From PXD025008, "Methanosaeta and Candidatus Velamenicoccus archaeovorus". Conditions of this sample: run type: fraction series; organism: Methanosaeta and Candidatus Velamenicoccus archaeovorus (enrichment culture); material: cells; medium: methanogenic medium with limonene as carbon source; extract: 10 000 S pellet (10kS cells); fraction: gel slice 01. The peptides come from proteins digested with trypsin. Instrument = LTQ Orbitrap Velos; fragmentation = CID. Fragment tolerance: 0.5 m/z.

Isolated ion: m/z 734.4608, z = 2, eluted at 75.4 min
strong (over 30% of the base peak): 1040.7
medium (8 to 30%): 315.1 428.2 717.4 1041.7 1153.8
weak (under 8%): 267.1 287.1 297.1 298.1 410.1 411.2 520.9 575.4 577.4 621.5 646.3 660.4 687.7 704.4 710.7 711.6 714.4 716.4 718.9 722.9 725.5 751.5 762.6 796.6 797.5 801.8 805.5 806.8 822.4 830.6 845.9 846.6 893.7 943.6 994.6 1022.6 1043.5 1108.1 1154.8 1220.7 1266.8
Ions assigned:
575.4	y5+
646.3	y6+ +A
717.4	y7+ +A
830.6	y8+ +L
1040.7	y10+ +PI
1153.8	y11+ +L
315.1	b3+ +NSL
428.2	b4+ +L
822.4	b8+
893.7	b9+ +A
994.6	b10+ +T
1022.6	y10-H2O+
297.1	b3-H2O+
410.1	b4-H2O+
1041.7	y10+ iso1
1154.8	y11+ iso1
Proposed peptide: NSLLPILAATLLTK (99%)
Modified residues: none
Chemical formula: C68H122N16O19
Share of listed intensity explained: 79%
Bond coverage: 7 of 13
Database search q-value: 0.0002